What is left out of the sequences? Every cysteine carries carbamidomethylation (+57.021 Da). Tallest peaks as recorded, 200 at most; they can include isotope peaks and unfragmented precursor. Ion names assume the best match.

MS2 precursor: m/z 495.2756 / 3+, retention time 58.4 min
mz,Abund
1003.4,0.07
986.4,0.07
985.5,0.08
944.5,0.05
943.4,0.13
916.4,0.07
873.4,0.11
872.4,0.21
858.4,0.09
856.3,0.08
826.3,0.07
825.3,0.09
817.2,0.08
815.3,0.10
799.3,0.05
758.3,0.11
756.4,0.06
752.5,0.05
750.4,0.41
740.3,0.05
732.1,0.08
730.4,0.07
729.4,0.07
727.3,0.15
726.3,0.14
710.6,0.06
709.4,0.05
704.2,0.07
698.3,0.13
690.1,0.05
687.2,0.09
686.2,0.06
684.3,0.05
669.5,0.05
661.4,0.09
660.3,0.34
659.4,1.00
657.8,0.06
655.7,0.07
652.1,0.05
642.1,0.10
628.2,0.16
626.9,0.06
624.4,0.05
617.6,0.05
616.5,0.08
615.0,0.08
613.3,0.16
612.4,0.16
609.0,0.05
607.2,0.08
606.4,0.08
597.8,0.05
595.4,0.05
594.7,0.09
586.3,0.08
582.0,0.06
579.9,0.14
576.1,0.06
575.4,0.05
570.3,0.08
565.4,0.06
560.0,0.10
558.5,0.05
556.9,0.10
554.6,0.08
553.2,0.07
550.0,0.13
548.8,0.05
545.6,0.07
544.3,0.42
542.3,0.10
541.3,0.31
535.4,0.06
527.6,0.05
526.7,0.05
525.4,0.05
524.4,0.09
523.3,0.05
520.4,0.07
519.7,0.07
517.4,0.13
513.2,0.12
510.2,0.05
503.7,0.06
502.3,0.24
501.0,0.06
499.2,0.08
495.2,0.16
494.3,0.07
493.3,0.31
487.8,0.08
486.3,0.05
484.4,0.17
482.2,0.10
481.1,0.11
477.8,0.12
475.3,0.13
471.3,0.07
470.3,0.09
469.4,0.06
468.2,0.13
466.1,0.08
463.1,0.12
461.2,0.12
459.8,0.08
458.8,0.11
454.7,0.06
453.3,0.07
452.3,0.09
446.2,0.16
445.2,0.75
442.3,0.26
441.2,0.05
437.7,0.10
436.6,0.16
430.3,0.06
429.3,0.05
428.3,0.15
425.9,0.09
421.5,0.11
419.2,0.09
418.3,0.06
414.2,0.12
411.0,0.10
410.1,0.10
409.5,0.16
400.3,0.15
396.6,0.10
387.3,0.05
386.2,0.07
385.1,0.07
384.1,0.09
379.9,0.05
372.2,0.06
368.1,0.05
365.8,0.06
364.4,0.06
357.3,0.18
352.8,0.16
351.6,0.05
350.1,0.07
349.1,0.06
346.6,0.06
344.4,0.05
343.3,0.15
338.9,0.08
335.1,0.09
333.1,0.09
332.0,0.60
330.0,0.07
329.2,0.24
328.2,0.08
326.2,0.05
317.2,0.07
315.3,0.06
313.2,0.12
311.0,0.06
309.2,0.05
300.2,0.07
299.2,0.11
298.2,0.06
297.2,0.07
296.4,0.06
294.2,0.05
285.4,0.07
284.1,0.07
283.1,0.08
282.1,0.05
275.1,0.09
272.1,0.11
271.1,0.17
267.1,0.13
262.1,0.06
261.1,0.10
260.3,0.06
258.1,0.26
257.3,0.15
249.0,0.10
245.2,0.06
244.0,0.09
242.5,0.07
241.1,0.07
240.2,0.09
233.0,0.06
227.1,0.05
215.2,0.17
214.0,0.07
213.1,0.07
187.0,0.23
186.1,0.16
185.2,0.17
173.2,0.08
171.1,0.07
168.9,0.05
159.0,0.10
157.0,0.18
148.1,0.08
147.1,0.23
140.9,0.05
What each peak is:
* 659.4 = y6
* 445.2 = y4
* 332.0 = y3
* 544.3 = y5
* 660.3 = y6 iso1
* 541.3 = b5
* 442.3 = b4
* 147.1 = y1
* 872.4 = y9
* 185.2 = b2
* 612.4 = b6
* 446.2 = y4 iso1
* 726.3 = b8
* 943.4 = y10
* 313.2 = b3
* 873.4 = y9 iso1
* 542.3 = b5 iso1
* 275.1 = y2
* 335.1 = b7 2+
* 586.3 = y12 2+
* 944.5 = y10 iso1
What it could be: {"LAQEVAGGVDVIGQK": "confident, 99%"}
Precursor mass error: +0.5 ppm
Explained intensity: 26%
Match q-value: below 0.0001

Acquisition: The origin of the sample is Filifactor alocis. Experimental condition: material: cells; medium: fastidious anaerobe agar; time: 3 days; extract: tryptic digest (PreOmics iST). The enzyme used for digestion was trypsin. The instrument was Orbitrap Fusion, and the fragmentation method was HCD. MS2 resolution: low (0.5 m/z tolerance).